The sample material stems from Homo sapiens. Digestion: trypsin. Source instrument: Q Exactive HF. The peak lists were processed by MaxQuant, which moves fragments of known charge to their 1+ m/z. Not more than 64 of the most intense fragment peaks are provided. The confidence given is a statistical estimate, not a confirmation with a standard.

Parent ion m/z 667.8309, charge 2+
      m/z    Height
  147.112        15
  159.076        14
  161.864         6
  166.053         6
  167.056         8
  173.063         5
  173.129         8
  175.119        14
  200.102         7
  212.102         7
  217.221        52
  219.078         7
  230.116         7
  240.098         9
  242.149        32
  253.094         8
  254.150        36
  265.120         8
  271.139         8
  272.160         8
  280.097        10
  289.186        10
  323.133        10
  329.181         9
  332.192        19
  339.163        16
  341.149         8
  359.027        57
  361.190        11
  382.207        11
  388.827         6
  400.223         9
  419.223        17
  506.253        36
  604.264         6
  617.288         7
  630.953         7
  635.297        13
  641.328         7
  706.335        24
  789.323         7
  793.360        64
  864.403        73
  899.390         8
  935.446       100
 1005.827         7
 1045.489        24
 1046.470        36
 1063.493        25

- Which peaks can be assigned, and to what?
  147.11 (y1), 159.08 (b2), 200.10 (int(QA)), 242.15 (int(IQ)), 254.15 (b3-H2O), 271.14 (int(QAA)), 272.16 (b3), 329.18 (int(SIQ)), 332.19 (y3), 382.21 (b4-H2O), 419.22 (y4), 506.25 (y5), 617.29 (y6-H2O), 635.30 (y6), 706.34 (y7), 793.36 (y8), 864.40 (y9), 935.45 (y10), 1045.49 (y11-H2O), 1046.47 (y11-NH3), 1063.49 (y11)

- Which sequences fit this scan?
  ASIQAASAESSGQK (0.99)